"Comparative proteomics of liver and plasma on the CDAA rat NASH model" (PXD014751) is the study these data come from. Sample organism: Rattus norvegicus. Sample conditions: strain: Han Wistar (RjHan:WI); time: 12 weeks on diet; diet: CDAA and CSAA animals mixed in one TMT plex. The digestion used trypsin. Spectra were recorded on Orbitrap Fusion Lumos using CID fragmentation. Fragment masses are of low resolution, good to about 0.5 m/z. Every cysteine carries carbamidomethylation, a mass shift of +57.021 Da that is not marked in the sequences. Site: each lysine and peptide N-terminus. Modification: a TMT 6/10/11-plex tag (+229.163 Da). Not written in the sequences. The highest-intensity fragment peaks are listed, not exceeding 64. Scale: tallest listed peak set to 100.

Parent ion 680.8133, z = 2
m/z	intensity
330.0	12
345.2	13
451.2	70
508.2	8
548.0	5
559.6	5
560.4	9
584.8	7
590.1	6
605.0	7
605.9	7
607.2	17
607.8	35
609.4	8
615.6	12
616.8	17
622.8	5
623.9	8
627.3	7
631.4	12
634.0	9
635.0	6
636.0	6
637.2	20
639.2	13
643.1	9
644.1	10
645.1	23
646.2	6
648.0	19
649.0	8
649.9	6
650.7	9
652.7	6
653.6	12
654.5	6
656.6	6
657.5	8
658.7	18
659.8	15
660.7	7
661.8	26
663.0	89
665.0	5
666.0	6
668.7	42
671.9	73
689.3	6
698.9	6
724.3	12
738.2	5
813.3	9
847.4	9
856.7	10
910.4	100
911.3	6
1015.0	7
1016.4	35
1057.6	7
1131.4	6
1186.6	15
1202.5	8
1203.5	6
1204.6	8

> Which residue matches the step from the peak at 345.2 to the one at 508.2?
The residue matching the gap of 163.0 is tyrosine (Y), residue mass 163.1.

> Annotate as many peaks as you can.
[(451.2, "y3+ +FER"), (724.3, "y6+ +TGD"), (1016.4, "y8+ +YE"), (345.2, "b1+ +D"), (508.2, "b2+ +Y"), (637.2, "b3+ +E"), (738.2, "b4+ +T"), (910.4, "b6+ +GD"), (1057.6, "b7+ +F"), (1186.6, "b8+ +E"), (609.4, "a3+"), (671.9, "precursor-H2O++"), (911.3, "b6+ isotope")]

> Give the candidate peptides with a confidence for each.
DYETGDFER, 0.99